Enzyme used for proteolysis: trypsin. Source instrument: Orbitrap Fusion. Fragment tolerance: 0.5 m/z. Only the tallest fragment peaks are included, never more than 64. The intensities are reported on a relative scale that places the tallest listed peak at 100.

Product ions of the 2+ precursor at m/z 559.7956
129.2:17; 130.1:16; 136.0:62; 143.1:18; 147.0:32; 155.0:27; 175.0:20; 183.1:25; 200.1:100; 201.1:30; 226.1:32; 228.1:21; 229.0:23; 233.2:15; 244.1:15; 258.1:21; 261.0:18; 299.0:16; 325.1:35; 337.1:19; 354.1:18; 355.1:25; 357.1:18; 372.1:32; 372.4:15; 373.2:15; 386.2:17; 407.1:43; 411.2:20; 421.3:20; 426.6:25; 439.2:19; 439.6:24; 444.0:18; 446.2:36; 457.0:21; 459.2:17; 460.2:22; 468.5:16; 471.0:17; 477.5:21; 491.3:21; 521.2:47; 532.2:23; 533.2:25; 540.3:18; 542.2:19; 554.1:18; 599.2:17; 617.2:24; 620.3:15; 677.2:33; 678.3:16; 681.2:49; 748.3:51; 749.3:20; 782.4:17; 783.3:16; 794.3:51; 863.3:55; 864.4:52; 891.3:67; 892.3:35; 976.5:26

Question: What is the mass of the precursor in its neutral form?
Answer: 1117.577 Da, the result of (m/z minus 1.00728) times 2.

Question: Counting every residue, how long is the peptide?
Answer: Peptide length = 9 residues.

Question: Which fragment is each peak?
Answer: y1 147.0 | y5 681.2 | y6 794.3 | y7 891.3 | y7^2+ 446.2 | b2 228.1 | b3 325.1 | y2-H2O 258.1 | a2 200.1 | imm. Y 136.0 | y7 13C 892.3

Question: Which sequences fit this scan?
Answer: NIPLNYQEK
Match confidence: probable, 95%
Other possibilities: none

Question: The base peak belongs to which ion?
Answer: The peak at m/z 200.1 is assigned to a2, which represents the first 2 residues (NI), charge 1+, minus CO.

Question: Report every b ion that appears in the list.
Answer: b2 and b3.

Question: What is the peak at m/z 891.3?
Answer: m/z 891.3 is assigned as y7, that is, the last 7 residues (PLNYQEK), charge 1+.

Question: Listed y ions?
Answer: y1, y5, y6 and y7.